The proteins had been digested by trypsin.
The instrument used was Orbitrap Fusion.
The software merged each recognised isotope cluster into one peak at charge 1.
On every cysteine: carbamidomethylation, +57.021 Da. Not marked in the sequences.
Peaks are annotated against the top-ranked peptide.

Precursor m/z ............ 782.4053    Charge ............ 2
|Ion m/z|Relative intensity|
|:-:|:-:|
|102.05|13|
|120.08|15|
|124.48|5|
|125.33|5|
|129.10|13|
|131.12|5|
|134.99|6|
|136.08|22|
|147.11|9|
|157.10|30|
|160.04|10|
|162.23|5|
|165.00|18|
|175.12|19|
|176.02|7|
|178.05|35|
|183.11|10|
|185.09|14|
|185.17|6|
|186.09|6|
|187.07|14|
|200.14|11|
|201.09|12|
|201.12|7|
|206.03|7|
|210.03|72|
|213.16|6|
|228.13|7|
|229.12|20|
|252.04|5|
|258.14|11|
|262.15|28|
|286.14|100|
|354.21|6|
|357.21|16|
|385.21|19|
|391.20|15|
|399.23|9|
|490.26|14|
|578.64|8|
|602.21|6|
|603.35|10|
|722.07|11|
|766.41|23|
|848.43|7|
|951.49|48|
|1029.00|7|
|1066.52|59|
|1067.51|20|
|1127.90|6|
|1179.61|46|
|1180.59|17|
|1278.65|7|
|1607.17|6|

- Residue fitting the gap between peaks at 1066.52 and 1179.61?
  Gap: 113.09 | Match: leucine or isoleucine (L/I) | Residue mass: 113.08

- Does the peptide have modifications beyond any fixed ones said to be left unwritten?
  No, none to report.

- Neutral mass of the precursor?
  1562.796 Da, found by subtracting 1.00728 from the m/z and multiplying the difference by 2.

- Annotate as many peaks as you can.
  175.12	y1
262.15	y2
391.20	y3
490.26	y4
603.35	y5
766.41	y6
951.49	y8
1066.52	y9
1179.61	y10
157.10	b2
286.14	b3
385.21	b4
129.10	a2
258.14	a3
357.21	a4
185.17	internal-VL-CO
186.09	internal-GQ
187.07	internal-GE
201.12	internal-EV-CO
213.16	internal-VL
229.12	internal-EV
102.05	E immonium
136.08	Y immonium

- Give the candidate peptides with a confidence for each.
  VGEVLDGQYIVESR (confidence 0.99)

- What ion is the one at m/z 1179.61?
  At m/z 1179.61: y10, corresponding to the last 10 residues (LDGQYIVESR), charge 1+.